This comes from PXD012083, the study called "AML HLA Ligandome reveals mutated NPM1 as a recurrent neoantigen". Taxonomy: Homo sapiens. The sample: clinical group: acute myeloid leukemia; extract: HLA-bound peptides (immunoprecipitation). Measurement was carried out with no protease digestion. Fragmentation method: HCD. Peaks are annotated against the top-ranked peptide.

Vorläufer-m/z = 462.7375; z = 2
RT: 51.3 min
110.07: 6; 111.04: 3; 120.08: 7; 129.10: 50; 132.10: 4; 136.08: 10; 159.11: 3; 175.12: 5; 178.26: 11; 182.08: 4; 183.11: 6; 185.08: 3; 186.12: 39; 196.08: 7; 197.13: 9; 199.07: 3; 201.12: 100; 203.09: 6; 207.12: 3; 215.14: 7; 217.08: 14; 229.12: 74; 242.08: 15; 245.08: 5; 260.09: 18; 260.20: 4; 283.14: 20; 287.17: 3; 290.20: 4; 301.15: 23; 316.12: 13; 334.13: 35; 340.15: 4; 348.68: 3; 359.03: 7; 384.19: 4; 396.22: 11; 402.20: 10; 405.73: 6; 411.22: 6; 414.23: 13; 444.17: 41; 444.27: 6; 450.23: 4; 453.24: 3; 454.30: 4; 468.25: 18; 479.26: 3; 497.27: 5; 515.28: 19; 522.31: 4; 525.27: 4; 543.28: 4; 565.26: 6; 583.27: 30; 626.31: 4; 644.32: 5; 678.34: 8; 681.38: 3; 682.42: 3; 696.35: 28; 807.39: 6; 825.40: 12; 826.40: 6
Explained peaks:
- y1, 182.08
- y3, 411.22
- y4, 468.25
- y5, 583.27
- y6, 696.35
- y6 2+, 348.68
- y7, 825.40
- b2, 229.12
- y4-H2O, 450.23
- y5-H2O, 565.26
- y7-H2O, 807.39
- a2, 201.12
- int GK, 186.12
- int GKT, 287.17
- int DGK, 301.15
- int DGKT, 402.20
- int IDGK, 414.23
- imm Y, 136.08
Sequence: VEIDGKTY, probability 0.99
Precursor error: +0.5 ppm; Cleavages seen: 6 of 7; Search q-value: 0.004; From protein: Methionine aminopeptidase 2 (METAP2, P50579); Position in protein: 313-320; Species: Homo sapiens; Measured neutral mass: 923.460 Da